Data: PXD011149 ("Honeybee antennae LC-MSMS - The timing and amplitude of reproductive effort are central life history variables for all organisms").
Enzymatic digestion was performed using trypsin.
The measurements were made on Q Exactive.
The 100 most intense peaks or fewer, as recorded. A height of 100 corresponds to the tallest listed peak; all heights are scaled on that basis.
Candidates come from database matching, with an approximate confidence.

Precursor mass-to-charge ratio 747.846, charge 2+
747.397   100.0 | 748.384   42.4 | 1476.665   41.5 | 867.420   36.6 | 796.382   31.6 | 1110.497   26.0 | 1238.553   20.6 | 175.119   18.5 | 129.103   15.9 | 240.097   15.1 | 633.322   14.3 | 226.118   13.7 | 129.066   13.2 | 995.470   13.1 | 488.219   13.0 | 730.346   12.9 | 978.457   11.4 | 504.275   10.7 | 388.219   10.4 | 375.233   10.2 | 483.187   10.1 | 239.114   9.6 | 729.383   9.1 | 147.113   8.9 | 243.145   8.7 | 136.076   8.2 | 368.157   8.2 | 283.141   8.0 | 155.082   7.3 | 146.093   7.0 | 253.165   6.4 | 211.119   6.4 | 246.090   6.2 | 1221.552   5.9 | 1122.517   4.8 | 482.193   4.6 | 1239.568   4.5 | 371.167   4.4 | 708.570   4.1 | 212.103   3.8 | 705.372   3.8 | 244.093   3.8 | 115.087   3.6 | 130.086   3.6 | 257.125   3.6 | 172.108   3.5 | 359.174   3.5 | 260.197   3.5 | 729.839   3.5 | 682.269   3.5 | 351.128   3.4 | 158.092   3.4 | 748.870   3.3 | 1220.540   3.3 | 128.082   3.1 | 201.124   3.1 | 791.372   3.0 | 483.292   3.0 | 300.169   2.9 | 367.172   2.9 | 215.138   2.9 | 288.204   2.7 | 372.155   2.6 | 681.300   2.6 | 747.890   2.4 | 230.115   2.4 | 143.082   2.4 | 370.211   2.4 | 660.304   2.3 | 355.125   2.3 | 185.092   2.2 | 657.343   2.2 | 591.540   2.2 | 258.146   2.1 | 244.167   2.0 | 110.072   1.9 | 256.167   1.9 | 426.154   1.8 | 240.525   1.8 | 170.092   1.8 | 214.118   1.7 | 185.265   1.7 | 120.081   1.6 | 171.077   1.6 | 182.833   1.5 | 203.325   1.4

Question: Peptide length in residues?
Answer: 12 residues in total.

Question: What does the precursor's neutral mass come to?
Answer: It comes to 1493.677 Da, via (m/z − 1.00728) × 2.

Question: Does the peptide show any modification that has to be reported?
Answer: No, nothing to report.

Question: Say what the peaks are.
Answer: 867.420 y7, 796.382 y6, 1110.497 y9, 1238.553 y10, 175.119 y1, 240.097 b2-NH3, 633.322 y5, 995.470 y8, 978.457 y8-NH3, 504.275 y4, 375.233 y3, 483.187 b4-NH3, 239.114 b2-H2O, 136.076 imm(Y), 368.157 b3-NH3, 1221.552 y10-NH3, 482.193 b4-H2O, 244.093 internal QD, 257.125 b2, 682.269 b6-NH3, 158.092 y1-NH3, 1220.540 y10-H2O, 201.124 internal SL, 367.172 b3-H2O, 288.204 y2, 681.300 b6-H2O

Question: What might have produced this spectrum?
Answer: {"QQQDQAYEESLR": "near certain, 99%"}

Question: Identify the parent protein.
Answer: FAS-associated factor 2 (LOC412414, A0A7M7GTX4), residues 287 to 298.

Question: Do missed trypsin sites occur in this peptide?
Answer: No, none.

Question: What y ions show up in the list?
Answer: y1, y2, y3, y4, y5, y6, y7, y8, y9 and y10.